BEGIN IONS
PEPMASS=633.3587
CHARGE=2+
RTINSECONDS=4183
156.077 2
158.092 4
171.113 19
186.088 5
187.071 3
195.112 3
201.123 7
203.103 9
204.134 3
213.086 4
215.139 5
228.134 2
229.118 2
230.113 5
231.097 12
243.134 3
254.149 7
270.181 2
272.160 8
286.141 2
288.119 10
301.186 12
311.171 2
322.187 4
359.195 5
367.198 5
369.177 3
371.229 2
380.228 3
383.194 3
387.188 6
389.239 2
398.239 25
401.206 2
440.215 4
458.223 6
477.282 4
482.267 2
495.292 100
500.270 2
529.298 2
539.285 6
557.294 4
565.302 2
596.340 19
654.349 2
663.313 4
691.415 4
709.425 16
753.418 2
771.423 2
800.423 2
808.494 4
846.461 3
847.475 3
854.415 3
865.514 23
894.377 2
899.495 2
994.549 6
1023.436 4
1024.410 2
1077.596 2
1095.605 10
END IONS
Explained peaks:
204.134,y2
301.186,y3
398.239,y4
495.292,y5
596.340,y6
709.425,y7
808.494,y8
865.514,y9
994.549,y10
1095.605,y11
171.113,b2
272.160,b3
401.206,b4
458.223,b5
557.294,b6
771.423,b8
380.228,y4-H2O
691.415,y7-H2O
1077.596,y11-H2O
254.149,b3-H2O
383.194,b4-H2O
440.215,b5-H2O
539.285,b6-H2O
753.418,b8-H2O
529.298,a6
187.071,int(EG)
195.112,int(PP)
201.123,int(VT)
203.103,int(TE-CO)
213.086,int(TE-H2O)
215.139,int(LT)
231.097,int(TE)
270.181,int(GVL)
286.141,int(EGV)
288.119,int(TEG)
371.229,int(GVLT)
387.188,int(VTEG)
Best candidate: AVTEGVLTPPPGK
Estimated confidence: secure, 99%
Modifications: none; Formula: C57H96N14O18; Monoisotopic mass: 1264.7027 Da; Error: +0.1 ppm; Share of listed intensity explained: 81%; Bonds covered: 10 of 12; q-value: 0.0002; Neutral mass: 1264.703 Da; Stretches of unproven order: A1-V2, G12-K13

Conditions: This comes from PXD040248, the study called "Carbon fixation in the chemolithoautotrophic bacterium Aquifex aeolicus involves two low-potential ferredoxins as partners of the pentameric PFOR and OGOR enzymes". The sample comes from Aquifex aeolicus. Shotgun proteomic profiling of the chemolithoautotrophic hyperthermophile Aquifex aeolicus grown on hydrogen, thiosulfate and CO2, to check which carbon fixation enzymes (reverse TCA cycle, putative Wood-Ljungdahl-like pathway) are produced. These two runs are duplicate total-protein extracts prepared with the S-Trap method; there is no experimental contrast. Sample details: strain: VF5; material: cells; medium: SME mineral medium with thiosulfate under H2/CO2; time: late exponential phase; extract: total protein extract (5% SDS), S-Trap digestion. The proteins had been digested by trypsin. Instrument: Q Exactive, HCD.